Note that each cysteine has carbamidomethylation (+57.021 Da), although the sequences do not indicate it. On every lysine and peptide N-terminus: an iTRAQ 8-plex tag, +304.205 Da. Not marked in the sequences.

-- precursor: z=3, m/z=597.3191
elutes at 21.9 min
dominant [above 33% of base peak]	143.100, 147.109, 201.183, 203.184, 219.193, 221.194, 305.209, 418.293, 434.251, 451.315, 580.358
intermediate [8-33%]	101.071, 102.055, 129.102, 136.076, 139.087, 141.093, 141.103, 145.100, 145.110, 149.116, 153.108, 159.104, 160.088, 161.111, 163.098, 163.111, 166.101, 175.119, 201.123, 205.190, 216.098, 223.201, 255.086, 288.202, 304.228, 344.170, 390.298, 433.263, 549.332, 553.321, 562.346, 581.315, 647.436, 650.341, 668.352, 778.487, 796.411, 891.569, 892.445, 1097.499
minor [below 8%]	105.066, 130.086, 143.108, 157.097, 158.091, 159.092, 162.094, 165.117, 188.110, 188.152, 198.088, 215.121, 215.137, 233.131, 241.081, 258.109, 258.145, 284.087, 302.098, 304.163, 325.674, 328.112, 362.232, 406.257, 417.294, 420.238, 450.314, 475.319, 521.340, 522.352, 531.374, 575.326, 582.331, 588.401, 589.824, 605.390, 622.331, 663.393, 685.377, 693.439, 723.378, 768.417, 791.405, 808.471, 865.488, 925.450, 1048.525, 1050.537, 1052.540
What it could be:
1) EFSQEGDIEK | 0.99
Modified residues: only the fixed ones
Elemental formula: C64[13C]14H124N18[15N]2O27
Theoretical neutral mass: 1788.9355 Da
Precursor mass error: -0.0 ppm
Explained intensity: 29%
Bond coverage: 9 of 9
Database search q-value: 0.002
Protein: Solanesyl diphosphate synthase (sds, B0JFM9)
Order not shown by the fragments: none
Fragment annotation: Imm-Q (101.071) | Imm-E (102.055) | int. EGD-18 (284.087) | int. EGD (302.098) | whole tag (305.209) | a1 (406.257) | b1 (434.251) | y1 (451.315) | a2 (553.321) | y2-18 (562.346) | y2 (580.358) | b2 (581.315) | b3-18 (650.341) | b3 (668.352) | y3 (693.439) | a4 (768.417) | b4 (796.411) | y4 (808.471) | y5 (865.488) | b5 (925.450) | b7 (1097.499)

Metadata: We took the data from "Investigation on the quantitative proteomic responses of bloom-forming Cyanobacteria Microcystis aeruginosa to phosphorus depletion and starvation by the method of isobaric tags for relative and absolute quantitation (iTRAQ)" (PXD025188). The sample material stems from Microcystis aeruginosa. Recorded for this sample: strain: FACHB-905; material: cells; medium: BG-11 with varied phosphorus; time: 7 days; mixed conditions: phosphorus 5.4 mg/L (2 replicates), 0.054 mg/L (3 replicates), 0 mg/L (3 replicates); fraction: SCX fraction 7. Protein cleavage by trypsin. Instrument: Q Exactive HF, HCD.